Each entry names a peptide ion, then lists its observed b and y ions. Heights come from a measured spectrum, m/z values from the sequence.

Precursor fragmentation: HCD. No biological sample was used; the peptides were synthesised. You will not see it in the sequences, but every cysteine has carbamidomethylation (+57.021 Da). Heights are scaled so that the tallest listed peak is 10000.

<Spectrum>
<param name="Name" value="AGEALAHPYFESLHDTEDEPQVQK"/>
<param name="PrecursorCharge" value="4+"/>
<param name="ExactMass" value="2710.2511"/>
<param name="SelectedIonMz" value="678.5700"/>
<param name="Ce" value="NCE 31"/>
<mass>129.066 147.113 258.108 275.171 300.179 329.146 374.240 442.230 502.298 509.242 513.267 599.351 650.326 663.302 687.985 719.844 728.394 733.671 763.360 795.045 818.724 827.881 843.421 861.738 880.745 901.416 972.463 982.947 992.440 1031.474 1056.961 1073.511 1100.003 1135.522 1188.538 1325.597</mass>
<intensity>9106 3455 8149 4111 3394 2808 3062 1360 850 235 391 7661 1223 4248 1215 387 2372 3569 1219 3105 7246 1149 1810 3530 7588 1542 978 959 713 10000 966 2225 1714 879 2668 1134</intensity>
<ann>"b2" "y1" "b3" "y2" "y5++" "b4" "y3" "b5" "y4" "y13+++" "b6" "y5" "b7" "y11++" "y17+++" "y12++" "y6" "y18+++" "y13++" "y20+++" "y21+++" "y14++" "y7" "y22+++" "y23+++" "y15++" "y8" "y16++" "b18++" "y17++" "b19++" "y9" "y18++" "y19++" "y10" "y11"</ann>
</Spectrum>

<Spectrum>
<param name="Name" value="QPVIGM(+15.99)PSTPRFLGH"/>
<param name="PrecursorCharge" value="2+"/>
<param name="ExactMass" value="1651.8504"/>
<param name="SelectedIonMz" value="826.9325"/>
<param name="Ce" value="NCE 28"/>
<mass>156.077 213.098 226.119 325.187 438.271 506.272 579.790 608.301 642.328 664.843 714.377 726.405 749.398 762.903 826.413 914.484 1011.537 1158.572 1215.594 1328.678</mass>
<intensity>3145 1708 511 1444 375 789 560 886 332 682 749 2073 1692 679 10000 294 9902 632 2947 1032</intensity>
<ann>"y1" "y2" "b2" "b3" "b4" "y9++" "y10++" "y11++" "b6" "y12++" "y13++" "y6" "b14++" "y14++" "b8" "y8" "y9" "y10" "y11" "y12"</ann>
</Spectrum>

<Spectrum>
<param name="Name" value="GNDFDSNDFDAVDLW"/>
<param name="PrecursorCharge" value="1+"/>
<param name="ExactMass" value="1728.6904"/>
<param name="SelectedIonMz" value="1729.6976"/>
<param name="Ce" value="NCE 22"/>
<mass>865.296 1012.364 1127.391 1198.428 1297.497 1412.524 1525.608</mass>
<intensity>1271 3440 6470 5024 10000 6509 8560</intensity>
<ann>"b8" "b9" "b10" "b11" "b12" "b13" "b14"</ann>
</Spectrum>

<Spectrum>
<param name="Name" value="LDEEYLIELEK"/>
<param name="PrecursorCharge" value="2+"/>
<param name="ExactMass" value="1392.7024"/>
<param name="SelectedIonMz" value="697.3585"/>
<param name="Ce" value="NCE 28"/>
<mass>147.113 229.118 276.155 358.161 389.239 487.203 518.282 631.366 650.267 744.450 763.351 876.435 907.513 1036.556 1165.599 1280.626</mass>
<intensity>2974 10000 754 2935 1903 2551 5762 6768 1001 7773 1077 1295 9282 3953 4539 4629</intensity>
<ann>"y1" "b2" "y2" "b3" "y3" "b4" "y4" "y5" "b5" "y6" "b6" "b7" "y7" "y8" "y9" "y10"</ann>
</Spectrum>

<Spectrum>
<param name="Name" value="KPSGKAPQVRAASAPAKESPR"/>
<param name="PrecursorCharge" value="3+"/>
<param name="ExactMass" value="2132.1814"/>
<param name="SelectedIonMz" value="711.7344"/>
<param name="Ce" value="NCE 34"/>
<mass>157.097 175.119 226.155 272.172 313.187 344.193 359.204 370.208 392.719 428.238 488.246 498.303 525.314 569.341 596.352 616.341 620.841 670.376 675.386 687.378 734.405 759.431 782.931 784.431 818.450 823.478 855.468 882.497 888.000 911.008 931.516 942.500 954.524 1003.051 1013.537 1084.575</mass>
<intensity>354 282 1880 388 191 299 1227 765 421 64 184 307 157 245 70 173 76 89 173 114 133 150 4368 856 3638 168 146 928 269 3206 88 326 7466 10000 220 385</intensity>
<ann>"b3++" "y1" "b2" "y2" "b3" "y6++" "y3" "b4" "y7++" "y8++" "y4" "b5" "b10++" "b6" "b12++" "y5" "y12++" "y13++" "b14++" "y6" "y14++" "b16++" "y15++" "y7" "y16++" "b17++" "y8" "y17++" "b18++" "y18++" "b19++" "y9" "y19++" "y20++" "y10" "y11"</ann>
</Spectrum>

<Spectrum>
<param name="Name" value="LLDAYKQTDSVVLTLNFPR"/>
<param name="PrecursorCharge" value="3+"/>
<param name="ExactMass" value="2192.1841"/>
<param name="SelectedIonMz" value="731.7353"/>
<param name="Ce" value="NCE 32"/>
<mass>175.119 227.175 272.172 342.202 413.239 419.240 524.769 533.283 568.285 573.338 576.303 617.819 646.367 667.354 704.398 747.415 774.419 809.452 832.456 860.499 959.567 1048.531 1135.563 1234.631 1333.700</mass>
<intensity>1732 3267 3513 1140 835 1255 618 4116 1652 333 801 924 3870 554 1068 10000 1407 431 344 7983 3862 797 1774 2487 645</intensity>
<ann>"y1" "b2" "y2" "b3" "b4" "y3" "b9++" "y4" "b10++" "y10++" "b5" "b11++" "y5" "b12++" "b6" "y6" "b14++" "y14++" "b7" "y7" "y8" "b9" "b10" "b11" "b12"</ann>
</Spectrum>

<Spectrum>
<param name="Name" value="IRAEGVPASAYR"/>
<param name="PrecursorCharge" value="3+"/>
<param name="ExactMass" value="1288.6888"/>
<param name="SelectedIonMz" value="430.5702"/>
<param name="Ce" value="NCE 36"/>
<mass>175.119 270.192 332.674 338.182 341.230 409.219 470.272 496.251 527.294 567.289 626.362 664.341</mass>
<intensity>2380 768 1483 734 247 1069 2610 8052 10000 9697 4426 5215</intensity>
<ann>"y1" "b2" "y6++" "y2" "b3" "y3" "b4" "y4" "b5" "y5" "b6" "y6"</ann>
</Spectrum>

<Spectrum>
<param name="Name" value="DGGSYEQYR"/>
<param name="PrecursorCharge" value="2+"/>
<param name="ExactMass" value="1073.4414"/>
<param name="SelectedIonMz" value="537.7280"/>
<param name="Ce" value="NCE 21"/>
<mass>173.056 175.119 230.077 317.109 338.182 379.677 423.193 451.704 466.241 480.173 480.215 595.283 609.215 737.274 758.347 845.379 900.337 902.400 959.422</mass>
<intensity>1989 1450 2976 4268 2705 961 1075 2130 3828 786 428 8359 945 584 10000 3342 467 2283 112</intensity>
<ann>"b2" "y1" "b3" "b4" "y2" "y5++" "y6++" "y7++" "y3" "b5" "y8++" "y4" "b6" "b7" "y5" "y6" "b8" "y7" "y8"</ann>
</Spectrum>

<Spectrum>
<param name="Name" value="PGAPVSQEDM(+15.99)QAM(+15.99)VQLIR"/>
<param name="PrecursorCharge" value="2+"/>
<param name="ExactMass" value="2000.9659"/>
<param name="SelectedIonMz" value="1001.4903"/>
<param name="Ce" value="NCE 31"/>
<mass>155.081 175.119 226.119 288.203 323.171 401.287 422.240 509.272 529.346 628.414 637.330 766.373 775.449 790.874 846.487 881.400 888.935 924.453 952.964 974.545 1121.581 1236.608 1365.650 1493.709 1580.741</mass>
<intensity>2269 5200 8730 1769 3132 3149 5942 2025 4907 2289 1130 1597 1510 1099 2646 2493 10000 1985 1278 1525 2129 3142 3684 1060 2864</intensity>
<ann>"b2" "y1" "b3" "y2" "b4" "y3" "b5" "b6" "y4" "y5" "b7" "b8" "y6" "y13++" "y7" "b9" "y15++" "y16++" "y17++" "y8" "y9" "y10" "y11" "y12" "y13"</ann>
</Spectrum>

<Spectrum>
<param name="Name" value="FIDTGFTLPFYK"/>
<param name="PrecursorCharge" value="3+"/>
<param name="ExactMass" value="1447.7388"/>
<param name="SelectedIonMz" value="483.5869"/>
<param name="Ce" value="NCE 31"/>
<mass>147.113 261.160 277.652 310.176 334.194 457.245 458.252 534.256 537.287 554.297 667.381 681.324 768.429</mass>
<intensity>1798 1203 2090 4187 112 1664 301 498 160 10000 1376 576 1002</intensity>
<ann>"y1" "b2" "y4++" "y2" "y5++" "y3" "y7++" "b5" "y9++" "y4" "y5" "b6" "y6"</ann>
</Spectrum>